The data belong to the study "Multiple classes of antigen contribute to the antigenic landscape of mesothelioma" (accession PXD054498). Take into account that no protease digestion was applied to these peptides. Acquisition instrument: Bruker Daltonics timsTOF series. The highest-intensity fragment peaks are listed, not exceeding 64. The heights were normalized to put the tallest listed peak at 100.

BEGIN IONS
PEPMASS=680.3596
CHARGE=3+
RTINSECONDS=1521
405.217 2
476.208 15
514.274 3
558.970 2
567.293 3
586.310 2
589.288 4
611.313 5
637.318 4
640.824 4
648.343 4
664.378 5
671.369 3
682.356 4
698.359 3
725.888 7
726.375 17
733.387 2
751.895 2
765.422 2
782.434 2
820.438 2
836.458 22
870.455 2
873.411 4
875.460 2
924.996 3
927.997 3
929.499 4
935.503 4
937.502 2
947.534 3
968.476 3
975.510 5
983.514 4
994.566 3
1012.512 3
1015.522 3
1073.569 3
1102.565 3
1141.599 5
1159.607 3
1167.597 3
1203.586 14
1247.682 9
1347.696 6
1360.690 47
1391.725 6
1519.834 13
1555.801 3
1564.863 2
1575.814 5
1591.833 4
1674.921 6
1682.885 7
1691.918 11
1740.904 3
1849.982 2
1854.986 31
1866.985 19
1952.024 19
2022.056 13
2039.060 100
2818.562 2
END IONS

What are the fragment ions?
ion	m/z
b4	476.208
internal HFTK	514.274
b5	589.288
y5	611.313
y11-H2O++	648.343
internal PKYFK	664.378
a6	698.359
y12++	725.888
b6	726.375
y13++	782.434
y7	836.458
b7	873.411
b15-H2O++	924.996
y15++	927.997
y8	937.502
b9	1102.565
b10	1203.586
b13	1591.833
y14-NH3	1674.921
y14	1691.918
b15-NH3	1849.982
y15	1854.986
b15	1866.985
y16	1952.024
precursor	2039.060

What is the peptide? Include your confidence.
SPYQIHFTKTPKYFKPG [99%]

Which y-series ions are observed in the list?
y5, y7, y8, y12, y13, y14, y15 and y16.

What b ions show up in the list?
b4, b5, b6, b7, b9, b10, b13 and b15.

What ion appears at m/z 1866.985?
For m/z 1866.985, the assignment is b15: the first 15 residues (SPYQIHFTKTPKYFK), charge 1+.

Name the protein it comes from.
Complement C3 (C3, P01024), residues 351 to 367.